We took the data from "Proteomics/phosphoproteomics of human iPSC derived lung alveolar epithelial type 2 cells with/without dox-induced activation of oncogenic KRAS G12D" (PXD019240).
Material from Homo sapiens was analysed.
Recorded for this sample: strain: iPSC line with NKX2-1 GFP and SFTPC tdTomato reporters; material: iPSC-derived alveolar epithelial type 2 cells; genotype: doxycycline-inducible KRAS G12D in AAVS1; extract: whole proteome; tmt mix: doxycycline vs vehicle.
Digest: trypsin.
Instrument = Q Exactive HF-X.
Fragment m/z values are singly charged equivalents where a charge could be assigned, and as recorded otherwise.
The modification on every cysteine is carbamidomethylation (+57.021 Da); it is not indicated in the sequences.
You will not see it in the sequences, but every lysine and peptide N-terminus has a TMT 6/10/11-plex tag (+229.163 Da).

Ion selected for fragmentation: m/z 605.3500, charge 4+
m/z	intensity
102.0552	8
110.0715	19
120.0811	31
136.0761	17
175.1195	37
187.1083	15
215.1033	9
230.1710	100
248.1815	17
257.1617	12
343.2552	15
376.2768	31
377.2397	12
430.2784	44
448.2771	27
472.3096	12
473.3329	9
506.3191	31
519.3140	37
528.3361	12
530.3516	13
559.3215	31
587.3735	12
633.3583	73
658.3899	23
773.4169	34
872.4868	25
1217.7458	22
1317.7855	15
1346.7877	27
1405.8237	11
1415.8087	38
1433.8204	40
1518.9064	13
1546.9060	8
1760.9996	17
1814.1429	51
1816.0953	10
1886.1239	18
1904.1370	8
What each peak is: E immonium (102.0552); F immonium (120.0811); y1 (175.1195); internal VD-CO (187.1083); internal VD (215.1033); intact tag (230.1710); y2-NH3 (257.1617); b1 (377.2397); y4 (430.2784); b2 (448.2771); internal NK (472.3096); b3 (519.3140); y5 (559.3215); b4 (633.3583); y6 (658.3899); y7 (773.4169); y8 (872.4868); b7 (1217.7458); b8 (1346.7877); a9 (1405.8237); b9-H2O (1415.8087); b9 (1433.8204); a10 (1518.9064); b10 (1546.9060); b12 (1760.9996)
Likeliest peptide: FAANINKESIVDVEGVVR (confident)
Modified residues: only the fixed ones; Formula: C102[13C]8H182N26[15N]2O32; Theoretical neutral mass: 2417.3684 Da; Explained intensity: 72%; Bonds covered: 13 of 17; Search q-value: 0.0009; Protein match: Aspartate--tRNA ligase, cytoplasmic (DARS1, P14868); Precursor neutral mass: 2417.371 Da; Stretches of unproven order: I5-K7, G15-V17